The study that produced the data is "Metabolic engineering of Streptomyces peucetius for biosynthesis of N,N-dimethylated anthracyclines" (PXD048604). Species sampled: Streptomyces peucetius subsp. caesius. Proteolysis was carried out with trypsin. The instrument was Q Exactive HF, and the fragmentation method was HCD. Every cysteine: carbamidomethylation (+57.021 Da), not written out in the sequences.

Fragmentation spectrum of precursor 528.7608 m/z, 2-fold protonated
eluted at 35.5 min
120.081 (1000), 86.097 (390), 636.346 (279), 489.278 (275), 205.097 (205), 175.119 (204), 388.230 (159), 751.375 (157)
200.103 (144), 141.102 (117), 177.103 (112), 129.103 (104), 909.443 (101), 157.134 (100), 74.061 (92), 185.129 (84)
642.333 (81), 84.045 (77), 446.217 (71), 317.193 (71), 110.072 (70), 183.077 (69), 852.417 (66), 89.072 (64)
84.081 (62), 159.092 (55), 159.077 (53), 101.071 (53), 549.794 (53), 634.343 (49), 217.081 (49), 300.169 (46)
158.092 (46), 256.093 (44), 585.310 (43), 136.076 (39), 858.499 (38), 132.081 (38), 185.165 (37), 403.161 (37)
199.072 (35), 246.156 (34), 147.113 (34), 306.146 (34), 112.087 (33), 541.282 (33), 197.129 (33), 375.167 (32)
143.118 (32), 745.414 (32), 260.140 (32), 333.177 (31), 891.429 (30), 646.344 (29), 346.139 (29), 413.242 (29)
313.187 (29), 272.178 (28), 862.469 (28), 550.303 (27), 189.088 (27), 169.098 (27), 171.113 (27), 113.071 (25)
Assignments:
175.119 y1
246.156 y2
317.193 y3
388.230 y4
489.278 y5
636.346 y6
751.375 y7
852.417 y8
909.443 y9
205.097 b2
306.146 b3
158.092 y1-17
300.169 y3-17
891.429 y9-18
446.217 y9-18^2
403.161 b4-18
177.103 a2
159.077 GT internal
189.088 TD-28 internal
199.072 TD-18 internal
217.081 TD internal
74.061 imm T
112.087 imm R-17
120.081 imm F
Suggested sequence: FGTDFTAAAR
How sure: 99%
Formula: C47H69N13O15 | Intensity explained: 58% | Protein match: Chaperone protein ClpB (clpB, A0ABY6ILD4) | Observed mass: 1055.507 Da